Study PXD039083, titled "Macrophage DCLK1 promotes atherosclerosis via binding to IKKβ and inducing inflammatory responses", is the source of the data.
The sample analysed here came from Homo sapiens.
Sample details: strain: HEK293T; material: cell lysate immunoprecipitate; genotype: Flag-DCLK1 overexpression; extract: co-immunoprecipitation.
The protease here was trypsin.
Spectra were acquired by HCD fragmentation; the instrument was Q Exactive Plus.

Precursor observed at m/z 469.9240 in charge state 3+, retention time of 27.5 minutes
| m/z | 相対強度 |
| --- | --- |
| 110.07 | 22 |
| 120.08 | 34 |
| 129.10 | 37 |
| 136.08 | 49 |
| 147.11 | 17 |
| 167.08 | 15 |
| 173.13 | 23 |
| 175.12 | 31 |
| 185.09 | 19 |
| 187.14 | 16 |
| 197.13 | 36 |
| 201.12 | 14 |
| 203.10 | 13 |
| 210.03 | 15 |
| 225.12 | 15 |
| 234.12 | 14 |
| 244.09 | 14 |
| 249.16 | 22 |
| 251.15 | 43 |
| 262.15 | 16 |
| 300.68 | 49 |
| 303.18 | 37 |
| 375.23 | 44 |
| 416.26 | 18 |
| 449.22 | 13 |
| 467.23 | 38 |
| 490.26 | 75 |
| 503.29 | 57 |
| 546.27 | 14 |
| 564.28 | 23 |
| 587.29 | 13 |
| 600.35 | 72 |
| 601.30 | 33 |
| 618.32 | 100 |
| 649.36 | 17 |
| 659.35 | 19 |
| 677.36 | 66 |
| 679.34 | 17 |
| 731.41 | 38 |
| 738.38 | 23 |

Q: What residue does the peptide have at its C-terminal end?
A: Residue: arginine (R).

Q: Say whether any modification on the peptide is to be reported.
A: No.

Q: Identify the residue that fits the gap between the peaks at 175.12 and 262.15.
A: Gap: 87.03 | Match: serine (S) | Residue mass: 87.03

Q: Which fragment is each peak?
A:
H immonium: 110.07
int. LS-CO: 173.13
y1: 175.12
int. LS: 201.12
int. QD: 244.09
b2: 251.15
y2: 262.15
y3: 375.23
b4-H2O: 449.22
b4: 467.23
y4: 490.26
b5-H2O: 546.27
b5: 564.28
y5-NH3: 601.30
y5: 618.32
a6: 649.36
b6-H2O: 659.35
b6: 677.36
y6: 731.41

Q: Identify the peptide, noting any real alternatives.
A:
1. LHSEPILQDLSR (confidence 99%)

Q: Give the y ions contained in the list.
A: y1, y2, y3, y4, y5 and y6.

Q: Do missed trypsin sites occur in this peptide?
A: None present.

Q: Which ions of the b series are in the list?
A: b2, b4, b5 and b6.